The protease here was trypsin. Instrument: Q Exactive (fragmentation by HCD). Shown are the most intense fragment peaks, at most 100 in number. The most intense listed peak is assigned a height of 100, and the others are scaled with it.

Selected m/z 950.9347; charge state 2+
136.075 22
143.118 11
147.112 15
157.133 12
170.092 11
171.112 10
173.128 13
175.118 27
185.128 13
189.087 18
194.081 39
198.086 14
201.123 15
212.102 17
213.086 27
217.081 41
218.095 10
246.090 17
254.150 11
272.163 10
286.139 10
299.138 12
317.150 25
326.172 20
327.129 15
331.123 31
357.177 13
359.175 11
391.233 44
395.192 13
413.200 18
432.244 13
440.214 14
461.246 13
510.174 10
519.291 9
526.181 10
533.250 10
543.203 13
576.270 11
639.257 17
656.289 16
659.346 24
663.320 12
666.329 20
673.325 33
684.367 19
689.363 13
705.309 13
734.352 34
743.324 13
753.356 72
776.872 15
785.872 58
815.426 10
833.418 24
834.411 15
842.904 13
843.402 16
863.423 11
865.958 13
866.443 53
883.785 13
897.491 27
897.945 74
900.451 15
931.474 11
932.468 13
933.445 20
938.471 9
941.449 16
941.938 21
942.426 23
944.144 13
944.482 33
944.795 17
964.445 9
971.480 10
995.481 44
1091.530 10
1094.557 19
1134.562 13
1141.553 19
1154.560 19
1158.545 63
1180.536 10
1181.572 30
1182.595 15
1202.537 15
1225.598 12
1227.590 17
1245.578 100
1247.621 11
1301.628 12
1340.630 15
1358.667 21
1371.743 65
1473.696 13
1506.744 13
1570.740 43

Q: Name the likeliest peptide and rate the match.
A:
- SENPDLSYEISM[Oxidation]QPFK - 99%

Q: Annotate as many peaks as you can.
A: y1 147.112 | y3 391.233 | y4 519.291 | y5 666.329 | y6 753.356 | y7 866.443 | y8 995.481 | y9 1158.545 | y10 1245.578 | y11 1358.667 | y12 1473.696 | y13 1570.740 | y13++ 785.872 | y14++ 842.904 | b2 217.081 | b3 331.123 | b5 543.203 | b6 656.289 | b7 743.324 | y6-CH4SO 689.363 | y10-CH4SO 1181.572 | y13-CH4SO 1506.744 | y13-H2O++ 776.872 | b5-NH3 526.181 | b6-NH3 639.257 | a2 189.087 | prec-H2O++ 941.938 | prec-NH3++ 942.426 | internal LS-CO 173.128 | internal LS 201.123 | internal NP 212.102 | internal PD 213.086 | internal PDL 326.172 | internal NPD 327.129 | internal PDLS 413.200 | internal NPDL 440.214 | internal PDLSYE 705.309 | imm Y 136.075 | y14++ 13C 843.402

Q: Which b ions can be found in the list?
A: b2, b3, b5, b6 and b7.

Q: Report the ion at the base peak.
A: The signal at m/z 1245.578 is annotated y10: the last 10 residues (SYEISMQPFK), charge 1+.

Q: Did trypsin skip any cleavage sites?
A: No missed cleavages.